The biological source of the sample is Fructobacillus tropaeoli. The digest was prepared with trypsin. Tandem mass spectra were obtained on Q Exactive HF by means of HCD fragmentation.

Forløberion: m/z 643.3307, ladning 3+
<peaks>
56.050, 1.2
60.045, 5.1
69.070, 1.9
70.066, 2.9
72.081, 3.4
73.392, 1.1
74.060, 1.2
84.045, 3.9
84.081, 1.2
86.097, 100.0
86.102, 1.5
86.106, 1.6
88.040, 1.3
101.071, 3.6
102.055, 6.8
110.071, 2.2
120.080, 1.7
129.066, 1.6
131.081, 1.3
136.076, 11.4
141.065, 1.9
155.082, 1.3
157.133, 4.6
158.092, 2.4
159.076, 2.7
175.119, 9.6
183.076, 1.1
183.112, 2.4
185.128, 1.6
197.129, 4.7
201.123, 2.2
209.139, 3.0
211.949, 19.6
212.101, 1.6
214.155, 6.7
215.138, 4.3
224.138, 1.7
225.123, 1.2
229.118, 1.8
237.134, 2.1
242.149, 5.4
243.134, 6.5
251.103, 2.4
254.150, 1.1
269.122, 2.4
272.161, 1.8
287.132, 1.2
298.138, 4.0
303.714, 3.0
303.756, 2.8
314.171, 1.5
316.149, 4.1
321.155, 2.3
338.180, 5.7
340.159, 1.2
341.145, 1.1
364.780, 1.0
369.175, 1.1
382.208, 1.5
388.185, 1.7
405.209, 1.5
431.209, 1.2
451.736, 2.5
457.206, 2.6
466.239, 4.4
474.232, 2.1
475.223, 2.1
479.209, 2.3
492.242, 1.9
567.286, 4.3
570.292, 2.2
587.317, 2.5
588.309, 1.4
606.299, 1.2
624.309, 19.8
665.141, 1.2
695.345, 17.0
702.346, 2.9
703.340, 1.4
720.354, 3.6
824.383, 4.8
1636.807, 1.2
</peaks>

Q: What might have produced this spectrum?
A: QIYSIDISALEAGTQYR
How sure: secure, 99%

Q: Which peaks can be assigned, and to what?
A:
  60.045 S immonium
  74.060 T immonium
  84.045 E-H2O immonium
  86.097 L/I immonium
  88.040 D immonium
  101.071 a1
  102.055 E immonium
  129.066 AG internal
  131.081 SA-CO internal
  136.076 Y immonium
  141.065 SA-H2O internal
  157.133 AL-CO internal
  158.092 y1-NH3
  159.076 SA internal
  175.119 y1
  183.112 SI-H2O internal
  185.128 AL internal
  201.123 SI internal
  214.155 a2
  215.138 LE-CO internal
  224.138 b2-H2O
  225.123 b2-NH3
  229.118 ID internal
  242.149 b2
  243.134 LE internal
  251.103 YS internal
  254.150 ISA-H2O internal
  269.122 GTQ-H2O internal
  272.161 ISA internal
  287.132 GTQ internal
  298.138 SID-H2O internal
  314.171 ALE internal
  316.149 SID internal
  321.155 y2-NH3
  338.180 y2
  388.185 b3-NH3
  405.209 b3
  466.239 y3
  474.232 b4-H2O
  479.209 YSID internal
  492.242 b4
  567.286 y4
  587.317 b5-H2O
  606.299 y5-H2O
  624.309 y5
  695.345 y6
  702.346 b6-H2O
  720.354 b6
  824.383 y7